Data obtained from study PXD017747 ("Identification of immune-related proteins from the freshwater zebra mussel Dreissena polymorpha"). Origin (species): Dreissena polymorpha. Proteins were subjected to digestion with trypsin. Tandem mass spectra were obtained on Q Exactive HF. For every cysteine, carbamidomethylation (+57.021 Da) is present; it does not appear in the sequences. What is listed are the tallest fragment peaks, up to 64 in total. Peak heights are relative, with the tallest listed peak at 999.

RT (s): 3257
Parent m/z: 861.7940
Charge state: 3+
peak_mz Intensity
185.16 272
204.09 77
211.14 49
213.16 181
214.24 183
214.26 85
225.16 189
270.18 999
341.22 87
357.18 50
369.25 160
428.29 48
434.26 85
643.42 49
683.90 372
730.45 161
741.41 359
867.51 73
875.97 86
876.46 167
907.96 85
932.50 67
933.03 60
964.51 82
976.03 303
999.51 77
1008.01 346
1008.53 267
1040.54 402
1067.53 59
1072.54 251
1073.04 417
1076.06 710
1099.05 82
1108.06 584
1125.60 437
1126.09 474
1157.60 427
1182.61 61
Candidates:
1. GVIVAESIM(ox)ADDRETLHSLNIKR, 0.99
Modifications: oxidation on M9
Calculated monoisotopic mass: 2582.3486 Da
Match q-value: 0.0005
From protein: Vitellogenin domain-containing protein (DPMN_192633, A0A9D4BFA6)
Protein's organism: Dreissena polymorpha
Measured neutral mass: 2582.360 Da
Annotated peaks:
270.18 → b3+
1076.06 → y19-CH4SO++
1108.06 → y19++
1157.60 → y20++
1073.04 → y18++ M+1
1040.54 → y18-CH4SO++
683.90 → y11++
741.41 → y12++
1008.01 → y17++
185.16 → int. VI-CO
1072.54 → y18++
213.16 → int. VI
730.45 → y6+
369.25 → b4+
341.22 → int. LNI
907.96 → y15++
434.26 → y7++
1099.05 → y19-H2O++
964.51 → y16++
999.51 → y17-NH3++
867.51 → y7+
932.50 → y16-CH4SO++
643.42 → y5+